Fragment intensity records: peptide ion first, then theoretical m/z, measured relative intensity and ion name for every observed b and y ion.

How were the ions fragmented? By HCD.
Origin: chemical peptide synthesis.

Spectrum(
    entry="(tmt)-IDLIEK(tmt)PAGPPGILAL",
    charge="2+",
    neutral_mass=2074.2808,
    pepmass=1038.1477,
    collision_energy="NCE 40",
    mass_to_charge=[1395.861,1338.840,1267.803,1170.750,937.082,905.545,880.540,867.024,823.998,813.492,795.487,746.961,737.456,698.434,684.449,680.434,669.924,583.381,571.365,458.281,343.254,203.139,132.102],
    h=[400,300,200,1100,300,200,700,900,3501,3000,300,1200,100,5600,3401,2099,2700,900,4399,9999,2400,400,200],
    assignment=["b9+","b8+","b7+","b6+","b14++","y10+","b13++","y15++","b12++","b5+","b11++","b10++","y8+","b9++","b4+","y7+","b8++","y6+","b3+","b2+","b1+","y2+","y1+"]
)

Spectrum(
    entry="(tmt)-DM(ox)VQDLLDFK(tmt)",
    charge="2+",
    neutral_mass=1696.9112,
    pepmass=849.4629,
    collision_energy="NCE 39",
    mass_to_charge=[1206.693,1175.582,1107.625,979.566,947.471,864.539,834.386,751.455,719.360,638.371,591.301,523.344,492.233,376.276,345.197],
    h=[300,200,300,500,200,1500,600,1000,100,1999,300,9999,1100,4499,7797],
    assignment=["y8+","b8+","y7+","y6+","b6+","y5+","b5+","y4+","b4+","y3+","b3+","y2+","b2+","y1+","b1+"]
)

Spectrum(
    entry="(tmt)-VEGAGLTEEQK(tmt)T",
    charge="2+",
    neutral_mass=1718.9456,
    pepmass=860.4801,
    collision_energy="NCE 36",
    mass_to_charge=[1391.722,1262.679,1243.637,1205.657,1134.620,1115.578,1077.599,986.536,964.515,863.467,857.493,800.951,756.445,734.425,643.361,605.382,586.340,515.303,477.323,458.281,329.239],
    h=[3100,3501,2199,1000,2900,3501,900,3300,3501,2500,2800,4199,4599,3501,6298,5000,5000,5000,5000,9999,9501],
    assignment=["y11+","y10+","b10+","y9+","y8+","b9+","y7+","b8+","y6+","y5+","b7+","b11++","b6+","y4+","b5+","y3+","b4+","b3+","y2+","b2+","b1+"]
)

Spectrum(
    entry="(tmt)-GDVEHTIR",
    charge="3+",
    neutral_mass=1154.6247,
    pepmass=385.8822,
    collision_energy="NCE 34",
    mass_to_charge=[655.352,630.330,526.310,501.287,491.264,435.227,434.722,402.219,389.251,384.198,377.714,328.180,288.203,287.192,263.658,175.119],
    h=[600,2900,2500,3501,300,100,200,9999,5400,700,200,100,1300,400,2099,2400],
    assignment=["y5+","b4+","y4+","b3+","b7++","y7++","b6++","b2+","y3+","b5++","y6++","y5++","y2+","b1+","y4++","y1+"]
)

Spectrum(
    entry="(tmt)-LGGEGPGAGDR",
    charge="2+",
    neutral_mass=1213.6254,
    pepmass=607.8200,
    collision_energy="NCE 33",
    mass_to_charge=[1040.521,925.494,872.386,868.473,815.364,797.435,758.343,643.361,629.300,586.340,572.279,475.226,457.297,418.204,400.276,347.167,343.254,290.146,175.119],
    h=[4699,600,4399,1700,800,1300,300,3601,5400,5800,1000,200,700,300,1000,300,4399,200,9999],
    assignment=["b10+","b9+","y10+","b8+","y9+","b7+","y8+","b5+","y7+","b4+","y6+","y5+","b3+","y4+","b2+","y3+","b1+","y2+","y1+"]
)

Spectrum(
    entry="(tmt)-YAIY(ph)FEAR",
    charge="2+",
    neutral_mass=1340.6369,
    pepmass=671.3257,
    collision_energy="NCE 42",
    mass_to_charge=[1096.495,967.453,949.418,878.381,820.384,765.297,577.355,522.267,464.271,393.234,375.199,246.156,175.119],
    h=[400,500,900,400,2300,500,5698,800,6699,5000,600,9999,8500],
    assignment=["b6+","b5+","y7+","y6+","b4+","y5+","b3+","y4+","b2+","b1+","y3+","y2+","y1+"]
)

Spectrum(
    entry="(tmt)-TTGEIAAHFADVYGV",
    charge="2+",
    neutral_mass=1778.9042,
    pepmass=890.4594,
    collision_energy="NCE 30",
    mass_to_charge=[1157.615,1010.547,907.431,873.488,831.920,803.409,802.451,731.414,721.878,672.343,618.330,614.830,579.311,505.777,338.171],
    h=[100,400,100,2199,600,800,800,400,3000,9999,300,1500,1999,2600,200],
    assignment=["b9+","b8+","y8+","b7+","b14++","b13++","b6+","b5+","b12++","b11++","b4+","b10++","b9++","b8++","y3+"]
)

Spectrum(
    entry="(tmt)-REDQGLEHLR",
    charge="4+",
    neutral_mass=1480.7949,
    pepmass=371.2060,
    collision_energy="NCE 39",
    mass_to_charge=[928.505,815.421,724.410,667.389,630.341,554.305,529.277,464.756,425.262,408.214,386.271,379.703,362.709,334.198,315.674,288.203,258.161,213.135,193.639,175.119],
    h=[100,600,200,100,800,1300,700,1100,3100,6298,200,3501,100,100,9999,5497,400,2300,400,4699],
    assignment=["b6+","b5+","y6+","y5+","b3+","y4+","b7++","b6++","y3+","b5++","b1+","b4++","y6++","y5++","b3++","y2+","b2++","y3++","b1++","y1+"]
)

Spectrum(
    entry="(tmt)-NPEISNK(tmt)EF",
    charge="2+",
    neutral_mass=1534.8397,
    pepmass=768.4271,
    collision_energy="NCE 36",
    mass_to_charge=[1192.641,1095.588,966.546,884.468,853.462,770.425,766.430,685.888,683.393,652.387,621.366,596.824,570.308,441.266,344.213],
    h=[9999,800,2700,800,4499,1000,1600,2600,2099,1500,1300,400,3601,400,9101],
    assignment=["y8+","y7+","y6+","b6+","y5+","b5+","y4+","b8++","b4+","y3+","b7++","y8++","b3+","b2+","b1+"]
)

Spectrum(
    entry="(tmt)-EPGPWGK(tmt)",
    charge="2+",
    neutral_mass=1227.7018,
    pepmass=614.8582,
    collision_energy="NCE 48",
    mass_to_charge=[870.503,773.451,716.429,619.377,610.340,513.287,456.266,433.297,376.276,359.213,358.718],
    h=[2300,2199,2199,2600,100,1100,1100,9701,3501,9999,700],
    assignment=["y6+","y5+","y4+","y3+","b4+","b3+","b2+","y2+","y1+","b1+","y4++"]
)

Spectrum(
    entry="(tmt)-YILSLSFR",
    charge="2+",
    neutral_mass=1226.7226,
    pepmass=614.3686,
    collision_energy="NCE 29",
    mass_to_charge=[1053.618,906.550,835.504,819.518,722.420,706.434,619.402,609.336,522.303,506.318,409.219,393.234,322.187,175.119],
    h=[1800,6498,6899,3798,5497,4199,5097,3401,700,5698,900,7699,1000,9999],
    assignment=["b7+","b6+","y7+","b5+","y6+","b4+","b3+","y5+","y4+","b2+","y3+","b1+","y2+","y1+"]
)

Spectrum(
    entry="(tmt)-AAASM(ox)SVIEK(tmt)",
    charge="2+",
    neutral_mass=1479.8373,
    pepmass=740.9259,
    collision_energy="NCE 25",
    mass_to_charge=[1180.645,1105.576,1038.570,976.534,951.538,863.449,804.503,764.381,717.471,677.349,618.402,530.314,505.318,443.282,376.276,372.244,301.207],
    h=[1500,1999,1800,1700,600,2300,2700,1000,1800,2300,4299,1999,5600,6000,9999,5600,6401],
    assignment=["y9+","b9+","y7+","b8+","y6+","b7+","y5+","b6+","y4+","b5+","y3+","b4+","y2+","b3+","y1+","b2+","b1+"]
)